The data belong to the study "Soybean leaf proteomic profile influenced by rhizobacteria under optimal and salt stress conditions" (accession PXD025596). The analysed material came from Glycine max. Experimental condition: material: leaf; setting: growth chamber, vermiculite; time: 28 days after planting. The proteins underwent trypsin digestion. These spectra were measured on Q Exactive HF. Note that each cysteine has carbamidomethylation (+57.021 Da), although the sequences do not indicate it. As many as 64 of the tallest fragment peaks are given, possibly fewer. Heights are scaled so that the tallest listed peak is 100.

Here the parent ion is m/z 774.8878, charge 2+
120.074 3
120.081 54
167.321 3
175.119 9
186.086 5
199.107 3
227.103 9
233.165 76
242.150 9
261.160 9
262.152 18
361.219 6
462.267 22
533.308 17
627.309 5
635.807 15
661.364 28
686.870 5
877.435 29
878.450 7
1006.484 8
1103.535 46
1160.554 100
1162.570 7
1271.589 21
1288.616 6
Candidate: FLQGPETDQATVSR
Certainty: secure
Molecular formula: C66H105N19O24
Intensity explained: 94%
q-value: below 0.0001
Precursor neutral mass: 1547.761 Da
Order not shown by the fragments: F1-L2, T7-D8
What each peak is: y1 = 175.119; y2 = 262.152; y3 = 361.219; y4 = 462.267; y5 = 533.308; y6 = 661.364; y8 = 877.435; y9 = 1006.484; y10 = 1103.535; y11 = 1160.554; y12 = 1288.616; b2 = 261.160; y12-NH3 = 1271.589; y12-H2O++ = 635.807; a2 = 233.165; internal QG = 186.086; internal PE-CO = 199.107; internal PE = 227.103; internal LQ = 242.150; imm(F) = 120.081